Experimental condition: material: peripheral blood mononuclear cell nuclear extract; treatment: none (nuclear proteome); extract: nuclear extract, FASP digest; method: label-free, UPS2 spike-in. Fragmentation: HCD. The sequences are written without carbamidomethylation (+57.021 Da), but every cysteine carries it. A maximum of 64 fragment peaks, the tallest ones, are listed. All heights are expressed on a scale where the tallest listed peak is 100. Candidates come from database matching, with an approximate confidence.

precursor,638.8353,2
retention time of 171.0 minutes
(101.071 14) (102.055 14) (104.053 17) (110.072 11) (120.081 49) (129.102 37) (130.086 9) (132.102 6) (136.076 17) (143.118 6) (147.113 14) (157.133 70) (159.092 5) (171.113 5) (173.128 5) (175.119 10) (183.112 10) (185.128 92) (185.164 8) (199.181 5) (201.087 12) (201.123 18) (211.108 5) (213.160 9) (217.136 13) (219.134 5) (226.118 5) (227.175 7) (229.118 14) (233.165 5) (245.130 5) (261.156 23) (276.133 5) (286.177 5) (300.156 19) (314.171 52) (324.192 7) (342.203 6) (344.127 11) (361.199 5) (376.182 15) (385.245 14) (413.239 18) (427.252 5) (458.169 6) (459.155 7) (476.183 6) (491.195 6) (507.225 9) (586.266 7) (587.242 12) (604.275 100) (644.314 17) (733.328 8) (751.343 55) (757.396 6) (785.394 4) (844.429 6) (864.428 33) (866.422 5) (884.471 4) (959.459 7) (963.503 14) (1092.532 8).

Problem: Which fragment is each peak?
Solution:
147.113 y1
261.156 y2
376.182 y3
507.225 y4
604.275 y5
751.343 y6
864.428 y7
963.503 y8
1092.532 y9
185.128 b2
314.171 b3
413.239 b4
129.102 y1-H2O
130.086 y1-NH3
586.266 y5-H2O
733.328 y6-H2O
157.133 a2
286.177 a3
385.245 a4
185.164 internal VL-CO
201.087 internal AE
201.123 internal EV-CO
211.108 internal EV-H2O
213.160 internal VL
229.118 internal EV
245.130 internal FP
300.156 internal AEV
324.192 internal EVL-H2O
342.203 internal EVL
344.127 internal PMD
458.169 internal PMDN
491.195 internal FPMD
102.055 Imm-E
104.053 Imm-M
120.081 Imm-F

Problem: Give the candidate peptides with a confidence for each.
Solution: LAEVLFPMDNK (prob. 99%)

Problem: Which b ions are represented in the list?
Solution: b2, b3 and b4.

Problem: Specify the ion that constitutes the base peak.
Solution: mz=604.275; ion=y5; description=the last 5 residues (PMDNK), charge 1+

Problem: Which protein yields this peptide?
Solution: Multimerin-1 (MMRN1, Q13201), residues 621 to 631.